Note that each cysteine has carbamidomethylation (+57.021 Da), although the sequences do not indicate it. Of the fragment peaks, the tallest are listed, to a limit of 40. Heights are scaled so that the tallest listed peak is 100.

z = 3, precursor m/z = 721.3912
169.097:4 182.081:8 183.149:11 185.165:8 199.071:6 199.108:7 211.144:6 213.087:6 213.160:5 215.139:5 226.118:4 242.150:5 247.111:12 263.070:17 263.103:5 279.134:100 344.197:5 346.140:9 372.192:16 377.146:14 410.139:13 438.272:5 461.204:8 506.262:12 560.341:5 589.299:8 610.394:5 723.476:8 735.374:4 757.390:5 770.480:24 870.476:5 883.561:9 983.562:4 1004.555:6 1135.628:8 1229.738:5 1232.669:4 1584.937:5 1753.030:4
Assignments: y6 = 560.34; y8 = 770.48; y9 = 883.56; y15 = 1584.94; y17 = 1753.03; b2 = 263.07; b3 = 410.14; y4-NH3^2 = 215.14; b2-CH4SO = 199.07; b3-CH4SO = 346.14; int PIGGI = 438.27; int PTFD = 461.20; int PTFDK = 589.30
Plausible peptides:
1. M[+15.9949]DFPAPTFDKIIPIGGISVK (prob. 0.90)
Modified residues: oxidation on M1
Calculated monoisotopic mass: 2161.1493 Da
Matched intensity: 29%
Bonds covered: 6 of 19
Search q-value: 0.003
Species: Caenorhabditis elegans
Neutral mass: 2161.152 Da
Specificity: one end was not made by the enzyme
Order not fixed by the main ion series: M1-D2, P4-A5, P6-I11, P13-I14, G15-K20

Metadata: Sample source (organism): Caenorhabditis elegans. Sample details: strain: syp-4::ha(ie29); gfp::cosa-1(meIs8); genotype: HA-tagged SYP-4, GFP-tagged COSA-1; material: meiotic nuclei from germline; time: young adult (48 hours after L1); medium: peptone-enriched nematode growth medium with E. coli OP50; treatment: bait: anti-HA antibody (SYP-4::HA); extract: anti-HA immunoprecipitation, in-gel digestion. The peptides result from digestion with chymotrypsin.